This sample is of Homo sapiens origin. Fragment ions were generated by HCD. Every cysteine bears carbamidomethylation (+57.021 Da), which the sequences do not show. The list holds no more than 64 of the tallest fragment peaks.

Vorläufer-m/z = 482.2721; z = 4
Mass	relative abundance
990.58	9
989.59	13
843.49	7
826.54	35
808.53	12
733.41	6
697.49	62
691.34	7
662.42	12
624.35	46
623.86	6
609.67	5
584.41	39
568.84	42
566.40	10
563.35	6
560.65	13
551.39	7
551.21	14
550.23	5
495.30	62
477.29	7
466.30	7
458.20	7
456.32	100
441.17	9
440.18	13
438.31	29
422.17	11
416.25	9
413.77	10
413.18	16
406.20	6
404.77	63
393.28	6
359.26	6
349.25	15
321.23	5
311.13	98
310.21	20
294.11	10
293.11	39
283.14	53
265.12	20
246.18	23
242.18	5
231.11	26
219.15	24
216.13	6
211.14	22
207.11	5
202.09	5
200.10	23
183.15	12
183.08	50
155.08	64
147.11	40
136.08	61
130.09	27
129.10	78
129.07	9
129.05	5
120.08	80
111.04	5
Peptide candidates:
1) [Carbamyl]-VYREAQFYEIKPLVK: 90%
Mods: carbamylation on the N-terminus; Monoisotopic mass: 1925.0411 Da; From protein: BTB/POZ domain-containing protein KCTD14 (KCTD14, Q9BQ13); Species: Homo sapiens; Observed mass: 1925.059 Da; Order not shown by the fragments: V1-Q6
Marked peaks:
m/z 120.08: imm F
m/z 129.10: y1-H2O
m/z 130.09: y1-NH3
m/z 136.08: imm Y
m/z 147.11: y1
m/z 183.15: internal PL-CO
m/z 200.10: internal AQ
m/z 211.14: internal PL
m/z 242.18: internal IK
m/z 246.18: y2
m/z 265.12: internal YE-CO
m/z 293.11: internal YE
m/z 310.21: internal PLV
m/z 349.25: y6²⁺
m/z 359.26: y3
m/z 404.77: y7-H2O²⁺
m/z 406.20: internal YEI
m/z 413.77: y7²⁺
m/z 422.17: internal FYE-H2O
m/z 438.31: y4-H2O
m/z 440.18: internal FYE
m/z 456.32: y4
m/z 495.30: y8²⁺
m/z 568.84: y9²⁺
m/z 584.41: y5
m/z 623.86: y10-H2O²⁺
m/z 624.35: y10-NH3²⁺
m/z 697.49: y6
m/z 808.53: y7-H2O
m/z 826.54: y7
m/z 989.59: y8